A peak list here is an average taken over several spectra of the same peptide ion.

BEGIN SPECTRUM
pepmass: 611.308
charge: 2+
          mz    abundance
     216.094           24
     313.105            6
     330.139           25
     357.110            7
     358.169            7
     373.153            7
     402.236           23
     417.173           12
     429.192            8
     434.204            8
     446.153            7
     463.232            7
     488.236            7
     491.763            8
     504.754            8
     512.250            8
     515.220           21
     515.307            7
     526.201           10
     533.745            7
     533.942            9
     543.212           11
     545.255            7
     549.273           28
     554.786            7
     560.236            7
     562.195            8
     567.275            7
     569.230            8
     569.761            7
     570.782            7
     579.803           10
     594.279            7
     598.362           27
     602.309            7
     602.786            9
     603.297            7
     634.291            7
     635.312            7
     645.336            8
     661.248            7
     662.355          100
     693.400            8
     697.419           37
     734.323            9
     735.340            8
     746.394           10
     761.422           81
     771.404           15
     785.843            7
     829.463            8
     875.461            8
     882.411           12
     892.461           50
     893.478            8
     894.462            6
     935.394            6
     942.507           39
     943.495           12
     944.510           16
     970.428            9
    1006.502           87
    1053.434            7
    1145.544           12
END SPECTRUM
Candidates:
  SQNMVLM[+15.9949]GGLR (confidence 99%)
PTMs: oxidation on M7
Explained intensity: 59%
Cleavages seen: 6 of 10
From protein: NAD(P)H-quinone oxidoreductase subunit 5, chloroplastic (ndhF, P46620)
Position in protein: 378-388
Protein's organism: Zea mays
Order taken from the database: S1-Q2, G8-R11
Ions assigned: 216.094 b2; 330.139 b3; 402.236 y4; 543.212 b5-17; 549.273 y5; 560.236 b5; 598.362 y6-64; 602.786 precursor-17^2; 603.297 precursor-17^2 13C; 662.355 y6; 697.419 y7-64; 761.422 y7; 892.461 y8; 893.478 y8 13C; 942.507 y9-64; 943.495 y9-64 13C; 1006.502 y9

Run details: Organism(s): Zea mays. MS2 fragmentation method: CID.